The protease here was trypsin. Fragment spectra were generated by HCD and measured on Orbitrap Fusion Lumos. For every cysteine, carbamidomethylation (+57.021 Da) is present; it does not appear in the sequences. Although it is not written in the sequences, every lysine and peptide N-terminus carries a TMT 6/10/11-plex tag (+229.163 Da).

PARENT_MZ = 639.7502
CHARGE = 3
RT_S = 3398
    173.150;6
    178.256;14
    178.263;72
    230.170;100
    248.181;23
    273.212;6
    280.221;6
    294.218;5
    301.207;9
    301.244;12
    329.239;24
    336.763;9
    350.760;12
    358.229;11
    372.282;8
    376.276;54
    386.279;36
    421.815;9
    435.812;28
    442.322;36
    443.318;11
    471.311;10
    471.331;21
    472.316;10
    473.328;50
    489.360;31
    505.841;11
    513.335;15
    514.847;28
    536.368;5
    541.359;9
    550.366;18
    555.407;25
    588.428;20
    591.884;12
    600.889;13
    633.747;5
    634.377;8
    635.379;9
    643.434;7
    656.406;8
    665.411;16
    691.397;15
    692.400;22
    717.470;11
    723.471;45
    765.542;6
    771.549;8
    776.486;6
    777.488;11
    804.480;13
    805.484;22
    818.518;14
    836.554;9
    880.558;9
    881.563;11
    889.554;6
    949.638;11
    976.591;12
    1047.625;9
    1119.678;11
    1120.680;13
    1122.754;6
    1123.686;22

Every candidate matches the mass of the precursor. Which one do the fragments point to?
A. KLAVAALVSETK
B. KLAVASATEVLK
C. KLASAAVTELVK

Choice B, KLAVASATEVLK.

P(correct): 0.99
Labelled peaks: 230.17 -> tag ion, 376.28 -> y1, 386.28 -> b3^2, 489.36 -> y2, 514.85 -> b6^2, 435.81 -> b4^2, 471.33 -> b5^2, 588.43 -> y3, 550.37 -> b7^2, 665.41 -> b9^2, 818.52 -> y5, 600.89 -> b8^2, 976.59 -> y7, 350.76 -> b2^2, 591.88 -> b8-H2O^2, 717.47 -> y4, 505.84 -> b6-H2O^2, 1047.63 -> y8, 541.36 -> b7-H2O^2, 656.41 -> b9-H2O^2, 771.55 -> b3, 889.55 -> y6, 633.75 -> prec-H2O^3, 294.22 -> b1^2
Probably mixed in: AGLYGLPK/2 at m/z 638.91, with 358.23 -> b2, 471.31 -> b3, 473.33 -> y2, 634.38 -> b4, 643.43 -> y4, 691.40 -> b5, 804.48 -> b6